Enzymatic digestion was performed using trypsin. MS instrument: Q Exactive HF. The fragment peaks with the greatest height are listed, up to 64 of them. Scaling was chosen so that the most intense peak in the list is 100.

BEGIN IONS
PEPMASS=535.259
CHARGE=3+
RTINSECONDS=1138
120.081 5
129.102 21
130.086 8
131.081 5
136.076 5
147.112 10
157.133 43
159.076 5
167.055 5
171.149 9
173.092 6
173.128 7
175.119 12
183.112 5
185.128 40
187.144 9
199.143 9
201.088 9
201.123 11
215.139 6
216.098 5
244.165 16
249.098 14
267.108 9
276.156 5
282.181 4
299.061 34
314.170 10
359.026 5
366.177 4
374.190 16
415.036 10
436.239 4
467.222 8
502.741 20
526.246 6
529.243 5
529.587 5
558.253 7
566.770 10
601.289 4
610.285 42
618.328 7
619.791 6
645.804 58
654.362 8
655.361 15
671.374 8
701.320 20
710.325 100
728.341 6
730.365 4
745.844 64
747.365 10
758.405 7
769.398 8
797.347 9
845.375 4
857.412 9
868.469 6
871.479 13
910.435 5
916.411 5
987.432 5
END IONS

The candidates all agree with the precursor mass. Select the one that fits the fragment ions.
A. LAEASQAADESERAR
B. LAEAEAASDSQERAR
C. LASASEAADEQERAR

A, peptide LAEASQAADESERAR. The counts of b and y ions that match are 12 for A, 7 for B and 4 for C.

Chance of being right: 0.99
Marked peaks: y1 = 175.119; y5 = 618.328; y6++ = 374.190; y8++ = 467.222; y9++ = 502.741; y10++ = 566.770; y11++ = 610.285; y12++ = 645.804; y13++ = 710.325; y14++ = 745.844; b2 = 185.128; b3 = 314.170; y7-NH3 = 845.375; y8-NH3 = 916.411; y10-NH3++ = 558.253; y13-H2O++ = 701.320; a2 = 157.133; prec-NH3+++ = 529.587; int(AS-CO) = 131.081; int(AS) = 159.076; int(AE-CO) = 173.092; int(AE) = 201.088; int(SQ) = 216.098